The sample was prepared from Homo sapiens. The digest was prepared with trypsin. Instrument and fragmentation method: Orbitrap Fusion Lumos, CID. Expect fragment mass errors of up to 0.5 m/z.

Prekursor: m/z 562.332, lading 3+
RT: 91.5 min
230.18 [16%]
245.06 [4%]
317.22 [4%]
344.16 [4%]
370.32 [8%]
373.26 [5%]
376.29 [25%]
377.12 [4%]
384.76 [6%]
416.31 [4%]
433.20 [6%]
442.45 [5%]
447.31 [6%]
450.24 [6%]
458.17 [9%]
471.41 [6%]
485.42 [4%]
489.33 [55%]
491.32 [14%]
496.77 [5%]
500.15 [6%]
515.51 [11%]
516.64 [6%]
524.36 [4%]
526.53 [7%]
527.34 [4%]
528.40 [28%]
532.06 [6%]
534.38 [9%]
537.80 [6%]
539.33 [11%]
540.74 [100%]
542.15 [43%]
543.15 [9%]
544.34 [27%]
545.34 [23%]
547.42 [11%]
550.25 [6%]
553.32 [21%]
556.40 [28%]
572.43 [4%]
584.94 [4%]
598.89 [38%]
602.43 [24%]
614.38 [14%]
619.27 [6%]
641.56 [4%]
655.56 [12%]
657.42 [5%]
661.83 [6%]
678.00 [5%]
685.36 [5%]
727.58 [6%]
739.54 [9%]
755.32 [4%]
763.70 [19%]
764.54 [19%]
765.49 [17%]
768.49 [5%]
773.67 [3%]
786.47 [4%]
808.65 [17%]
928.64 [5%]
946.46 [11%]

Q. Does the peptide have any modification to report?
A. Yes, it carries a TMT 6/10/11-plex tag on the N-terminus, carbamidomethylation on C6 and a TMT 6/10/11-plex tag on K10.

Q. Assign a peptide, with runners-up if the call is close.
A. [TMT6plex]-LDNLTC[Carbamidomethyl]HLLK[TMT6plex]
Est. probability: 0.99

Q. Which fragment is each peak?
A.
  370.32 y4++
  376.29 y1
  377.12 y1 13C
  450.24 y5++
  458.17 b2
  489.33 y2
  542.15 b7++
  544.34 a3
  556.40 prec-H2O+++
  572.43 b3
  598.89 b8++
  602.43 y3
  614.38 y8++
  655.56 b9++
  685.36 b4
  739.54 y4
  786.47 b5
  946.46 b6

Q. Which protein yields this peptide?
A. Midasin (MDN1, Q9NU22), residues 3303 to 3312.

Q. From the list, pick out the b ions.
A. b2, b3, b4, b5, b6, b7, b8 and b9.

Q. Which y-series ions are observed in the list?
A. y1, y2, y3, y4, y5 and y8.

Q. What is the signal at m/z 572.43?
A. The m/z 572.43 peak is b3, meaning the first 3 residues (LDN), charge 1+.